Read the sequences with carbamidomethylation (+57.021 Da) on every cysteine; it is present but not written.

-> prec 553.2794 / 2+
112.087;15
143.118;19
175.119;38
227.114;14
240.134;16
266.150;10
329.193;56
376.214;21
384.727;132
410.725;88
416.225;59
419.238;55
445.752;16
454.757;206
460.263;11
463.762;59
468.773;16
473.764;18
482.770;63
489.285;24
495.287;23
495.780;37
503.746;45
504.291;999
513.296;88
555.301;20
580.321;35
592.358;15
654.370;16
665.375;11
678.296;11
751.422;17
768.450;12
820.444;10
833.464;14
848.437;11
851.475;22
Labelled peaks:
  504.291 p-H3PO4 2+
  384.727 y7 2+
  416.225 y4
  419.238 y8-H3PO4 2+
  175.119 y1
  376.214 y7-NH3 2+
  555.301 y5-NH3
  143.118 a2
  751.422 y7-NH3
  240.134 b3-H3PO4
  468.773 y9-H3PO4 2+
  654.370 y6-NH3
  112.087 R-NH3 immonium
  592.358 b6-H3PO4
  833.464 b9-H3PO4
  768.450 y7
Likeliest peptide: AVS(ph)PVRPSGR
Posterior probability: 98%
Alternatives: none found
Theoretical neutral mass: 1104.5441 Da | Error: +0.1 ppm | Bonds covered: 3 of 9 | Measured neutral mass: 1104.544 Da | Order not fixed by the main ion series: A1-S3, P4-R6, P7-G9

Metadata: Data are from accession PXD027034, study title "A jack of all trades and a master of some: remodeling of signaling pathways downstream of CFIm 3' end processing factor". The origin of the sample is Homo sapiens. Sample conditions: material: cultured cells (cell line). The instrument used was Q Exactive HF.